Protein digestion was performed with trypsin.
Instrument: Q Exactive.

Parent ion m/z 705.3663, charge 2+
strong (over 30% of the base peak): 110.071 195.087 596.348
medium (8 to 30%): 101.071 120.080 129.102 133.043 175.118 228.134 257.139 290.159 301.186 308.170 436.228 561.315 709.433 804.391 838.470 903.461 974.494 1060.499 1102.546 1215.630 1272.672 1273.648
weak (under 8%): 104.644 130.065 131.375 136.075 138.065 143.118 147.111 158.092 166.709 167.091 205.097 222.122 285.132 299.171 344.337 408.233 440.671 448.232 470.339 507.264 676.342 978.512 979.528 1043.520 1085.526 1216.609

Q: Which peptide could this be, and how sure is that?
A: HGLQAVQDLAAMR
Confidence in the match: 0.99

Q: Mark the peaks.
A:
101.071: Imm-Q
110.071: Imm-H
158.092: y1-17
167.091: a2
175.118: y1
195.087: b2
228.134: int(VQ)
290.159: b3-18
299.171: int(GLQ)
308.170: b3
408.233: a4
436.228: b4
448.232: y4
507.264: b5
561.315: y5
676.342: y6
804.391: y7
903.461: y8
974.494: y9
1085.526: y10-17
1102.546: y10
1215.630: y11
1272.672: y12

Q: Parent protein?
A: Stress-induced protein (NITMOv2_2080, A0A0K2GD28), residues 133 to 145.